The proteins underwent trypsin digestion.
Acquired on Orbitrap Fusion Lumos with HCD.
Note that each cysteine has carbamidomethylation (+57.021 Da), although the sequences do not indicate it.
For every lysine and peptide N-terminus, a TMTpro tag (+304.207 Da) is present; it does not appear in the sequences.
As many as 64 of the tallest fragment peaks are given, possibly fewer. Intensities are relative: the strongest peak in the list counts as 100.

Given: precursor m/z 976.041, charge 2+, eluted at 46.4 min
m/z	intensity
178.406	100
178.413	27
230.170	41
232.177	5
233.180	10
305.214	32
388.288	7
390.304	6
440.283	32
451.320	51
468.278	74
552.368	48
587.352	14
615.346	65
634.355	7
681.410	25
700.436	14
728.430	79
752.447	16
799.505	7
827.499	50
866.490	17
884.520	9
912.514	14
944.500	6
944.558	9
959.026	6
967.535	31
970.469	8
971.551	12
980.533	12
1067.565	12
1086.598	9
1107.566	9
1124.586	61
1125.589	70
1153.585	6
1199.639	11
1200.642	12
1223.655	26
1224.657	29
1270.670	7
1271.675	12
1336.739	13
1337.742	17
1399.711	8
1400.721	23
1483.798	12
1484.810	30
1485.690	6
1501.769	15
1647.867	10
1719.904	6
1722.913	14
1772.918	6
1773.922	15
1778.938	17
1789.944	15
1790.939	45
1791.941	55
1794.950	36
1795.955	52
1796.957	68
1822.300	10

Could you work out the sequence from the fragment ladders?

Converting the precursor at m/z 976.041 (2+) to neutral mass gives 1950.067 Da.

y series (read from the C-terminus; start 19.018, water plus a proton):
y1 451.320: +432.302 = K(+304.21)
y2 552.368: +101.048 = T
y3 681.410: +129.042 = E
y4 752.447: +71.037 = A
y5 866.490: +114.043 = N
y6 980.533: +114.043 = N
y7 1067.565: +87.032 = S
y8 1124.586: +57.021 = G
y9 1223.655: +99.069 = V
y10 1336.739: +113.084 = L/I
y11 1483.798: +147.059 = F
From the last y ion up to MH+: 467.28 = Y with the terminal +304.21

From the N-terminus, the b series, with one proton (1.007) as its origin:
b1 468.278: +467.271 = Y with the terminal +304.21
b2 615.346: +147.068 = F
b3 728.430: +113.084 = L/I
b4 827.499: +99.069 = V
b5 884.520: +57.021 = G
b6 971.551: +87.031 = S
b8 1199.639: +228.088 = a gap, perhaps M + P, or N + N
b9 1270.670: +71.031 = A
b10 1399.711: +129.041 = E
Mass difference, last b ion to MH+ minus H2O: 533.35 = a gap, perhaps K(+304.21) + T

Peptide matched to the spectrum: YFLVGSNNAETK, computed mass 1950.071 Da. These steps cannot tell L from I.

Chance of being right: 99%
Fragment matches:
| m/z | ion |
|---|---|
| 305.21 | tag ion |
| 440.28 | a1 |
| 451.32 | y1 |
| 468.28 | b1 |
| 552.37 | y2 |
| 587.35 | a2 |
| 615.35 | b2 |
| 681.41 | y3 |
| 700.44 | a3 |
| 728.43 | b3 |
| 752.45 | y4 |
| 799.51 | a4 |
| 827.50 | b4 |
| 866.49 | y5 |
| 884.52 | b5 |
| 967.54 | prec-NH3++ |
| 971.55 | b6 |
| 980.53 | y6 |
| 1067.57 | y7 |
| 1107.57 | y8-NH3 |
| 1124.59 | y8 |
| 1125.59 | y8 isotope |
| 1199.64 | b8 |
| 1200.64 | b8 isotope |
| 1223.66 | y9 |
| 1224.66 | y9 isotope |
| 1270.67 | b9 |
| 1336.74 | y10 |
| 1337.74 | y10 isotope |
| 1399.71 | b10 |
| 1483.80 | y11 |